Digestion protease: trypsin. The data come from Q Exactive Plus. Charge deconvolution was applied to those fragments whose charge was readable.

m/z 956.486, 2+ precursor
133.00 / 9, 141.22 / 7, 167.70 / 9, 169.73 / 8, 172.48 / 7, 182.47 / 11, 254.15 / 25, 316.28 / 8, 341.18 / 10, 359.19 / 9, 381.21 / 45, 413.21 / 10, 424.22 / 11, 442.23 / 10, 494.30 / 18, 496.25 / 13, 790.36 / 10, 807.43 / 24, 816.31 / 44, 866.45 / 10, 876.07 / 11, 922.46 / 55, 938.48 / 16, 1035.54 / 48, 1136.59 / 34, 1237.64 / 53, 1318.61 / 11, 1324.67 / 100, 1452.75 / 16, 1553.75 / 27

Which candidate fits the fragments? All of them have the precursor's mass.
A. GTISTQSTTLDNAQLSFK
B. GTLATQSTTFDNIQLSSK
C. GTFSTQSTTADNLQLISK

A: GTISTQSTTLDNAQLSFK. Looking at matched b and y ions, we get 10 for A, 0 for B and 0 for C.

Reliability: 99%
Explained peaks: 254.15 b3-H2O, 341.18 b4-H2O, 359.19 b4, 381.21 y3, 442.23 b5-H2O, 494.30 y4, 807.43 y7, 922.46 y8, 1035.54 y9, 1136.59 y10, 1237.64 y11, 1324.67 y12, 1452.75 y13